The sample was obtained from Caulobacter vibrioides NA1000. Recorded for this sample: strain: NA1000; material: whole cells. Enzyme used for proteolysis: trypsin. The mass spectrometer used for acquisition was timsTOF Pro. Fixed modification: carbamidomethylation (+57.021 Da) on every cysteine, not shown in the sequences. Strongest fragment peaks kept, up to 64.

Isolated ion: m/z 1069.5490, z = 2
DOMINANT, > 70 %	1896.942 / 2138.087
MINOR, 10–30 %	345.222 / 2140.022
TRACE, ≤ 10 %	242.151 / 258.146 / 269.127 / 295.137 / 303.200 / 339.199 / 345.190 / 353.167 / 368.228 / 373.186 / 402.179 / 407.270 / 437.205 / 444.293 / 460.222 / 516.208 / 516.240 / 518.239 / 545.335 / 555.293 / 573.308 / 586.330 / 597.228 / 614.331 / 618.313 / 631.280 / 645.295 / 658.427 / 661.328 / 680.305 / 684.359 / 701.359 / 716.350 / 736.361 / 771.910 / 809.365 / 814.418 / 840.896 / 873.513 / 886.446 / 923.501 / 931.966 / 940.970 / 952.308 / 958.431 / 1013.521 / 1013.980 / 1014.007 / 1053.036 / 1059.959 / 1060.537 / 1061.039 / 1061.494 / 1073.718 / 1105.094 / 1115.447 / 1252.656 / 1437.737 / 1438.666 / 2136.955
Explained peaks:
y3 +GLR	345.222
y4 +V	444.293
y5 +T	545.335
y6 +L	658.427
y8 +QS	873.513
y11 +YTD	1252.656
y13 +GQ	1437.737
y18	1896.942
b2 +LQ	242.151
b3 +P	339.199
b6 +GAF	614.331
b7 +S	701.359
b9 +GQ	886.446
y11-NH3(2+)	618.313
precursor-H2O(2+)	1060.537
precursor-NH3(2+)	1061.039
precursor	2138.087
internal-TVG	258.146
internal-PGAF	373.186
internal-PGAFS	460.222
Rank 1: LQPGAFSGQYTDQSLTVGLR
Conf.: almost certain
Next best: none
Molecular formula: C94H148N26O31
Calculated mass: 2137.0804 Da
Cleavages seen: 10 of 19
Protein: Outer membrane protein (CCNA_03609, A0A0H3CCM9)
Organism: Caulobacter vibrioides
Measured neutral mass: 2137.083 Da
Termini: one end was not made by the enzyme